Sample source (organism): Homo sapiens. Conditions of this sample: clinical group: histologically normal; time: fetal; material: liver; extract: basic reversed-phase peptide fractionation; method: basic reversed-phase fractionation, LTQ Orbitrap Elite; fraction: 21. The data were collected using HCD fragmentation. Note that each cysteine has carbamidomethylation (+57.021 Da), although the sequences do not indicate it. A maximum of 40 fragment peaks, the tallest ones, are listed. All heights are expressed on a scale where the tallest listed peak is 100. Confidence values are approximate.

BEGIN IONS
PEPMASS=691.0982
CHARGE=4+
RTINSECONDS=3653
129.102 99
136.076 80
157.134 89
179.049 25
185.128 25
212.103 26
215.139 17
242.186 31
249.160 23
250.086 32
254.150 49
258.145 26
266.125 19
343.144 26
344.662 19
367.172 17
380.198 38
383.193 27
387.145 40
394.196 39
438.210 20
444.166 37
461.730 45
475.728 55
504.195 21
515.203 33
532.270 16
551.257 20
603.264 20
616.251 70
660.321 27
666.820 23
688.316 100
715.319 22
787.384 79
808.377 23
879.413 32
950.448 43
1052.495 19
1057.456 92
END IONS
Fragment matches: 179.049 y1 +C; 250.086 y2 +A; 387.145 y3 +H; 444.166 y4 +G; 515.203 y5 +A; 616.251 y6 +T; 715.319 y7 +V; 1057.456 y10 +PNM; 185.128 b2 +AL; 551.257 b5 +NDH; 688.316 b6 +H; 344.662 b6^2+; 787.384 b7 +V; 394.196 b7^2+; 950.448 b8 +Y; 475.728 b8^2+; 532.270 b9^2+ +L; 666.820 b12-H2O^2+; 157.134 a2; 660.321 a6; 212.103 int(PN); 215.139 int(TL); 242.186 int(LK); 266.125 int(AGH); 343.144 int(PNM); 367.172 int(TAGH); 504.195 int(NDHH); 136.076 imm(Y)
Candidates, best first:
1. ALNDHHVYLEGTLLKPNMVTAGHAC	99%
Formula: C120H189N35O36S2
Mass error: +5.8 ppm
Explained intensity: 73%
Cleavages seen: 14 of 24
From protein: Fructose-bisphosphate aldolase B (ALDOB, P05062)
Organism: Homo sapiens
Residues the ladder does not order: A1-L2, N3-H5, E10-K15, P16-M18